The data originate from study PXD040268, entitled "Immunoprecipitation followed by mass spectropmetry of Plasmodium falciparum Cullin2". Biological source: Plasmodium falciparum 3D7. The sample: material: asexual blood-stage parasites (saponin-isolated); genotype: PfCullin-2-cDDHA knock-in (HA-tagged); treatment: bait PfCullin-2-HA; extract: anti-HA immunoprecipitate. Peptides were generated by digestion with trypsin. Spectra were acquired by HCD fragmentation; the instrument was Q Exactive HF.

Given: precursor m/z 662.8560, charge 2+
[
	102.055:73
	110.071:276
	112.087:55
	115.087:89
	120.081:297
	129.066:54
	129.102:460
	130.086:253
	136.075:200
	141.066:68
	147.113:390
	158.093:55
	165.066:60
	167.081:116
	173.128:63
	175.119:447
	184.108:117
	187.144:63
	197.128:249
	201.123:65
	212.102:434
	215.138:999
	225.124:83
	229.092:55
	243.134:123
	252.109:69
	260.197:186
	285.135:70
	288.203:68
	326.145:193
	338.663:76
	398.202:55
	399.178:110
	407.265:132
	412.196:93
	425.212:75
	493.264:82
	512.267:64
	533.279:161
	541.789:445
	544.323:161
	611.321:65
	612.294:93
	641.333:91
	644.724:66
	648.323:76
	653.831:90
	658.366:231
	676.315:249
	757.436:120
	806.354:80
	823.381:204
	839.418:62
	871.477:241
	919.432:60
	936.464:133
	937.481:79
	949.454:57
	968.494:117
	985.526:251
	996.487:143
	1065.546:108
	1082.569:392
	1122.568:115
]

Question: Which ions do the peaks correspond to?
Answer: 147.113 [y1 +K], 260.197 [y2 +L], 407.265 [y3 +F], 544.323 [y4 +H], 658.366 [y5 +N], 757.436 [y6 +V], 871.477 [y7 +N], 985.526 [y8 +N], 493.264 [y8²⁺], 1082.569 [y9 +P], 541.789 [y9²⁺], 243.134 [b2 +EL], 129.102 [y1-H2O], 130.086 [y1-NH3], 968.494 [y8-NH3], 1065.546 [y9-NH3], 533.279 [y9-NH3²⁺], 225.124 [b2-H2O], 102.055 [a1], 215.138 [a2], 184.108 [PN-CO internal], 212.102 [PN internal], 229.092 [NN internal], 252.109 [NH internal], 285.135 [HF internal], 326.145 [PNN internal], 399.178 [NHF internal], 425.212 [PNNV internal], 676.315 [PNNVNH internal], 110.071 [Imm-H], 120.081 [Imm-F]

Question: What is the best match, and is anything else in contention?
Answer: {"ELPNNVNHFLK": 0.99}

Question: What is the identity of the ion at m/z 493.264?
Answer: m/z 493.264 is y8²⁺: the last 8 residues (NNVNHFLK), charge 2+.

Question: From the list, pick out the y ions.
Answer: y1, y2, y3, y4, y5, y6, y7, y8 and y9.

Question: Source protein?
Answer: Cullin-like protein, putative (PF3D7_0629800, C6KTD3), residues 779 to 789.

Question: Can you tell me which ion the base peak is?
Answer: Assignment for m/z 215.138: a2, i.e. the first 2 residues (EL), charge 1+, minus CO.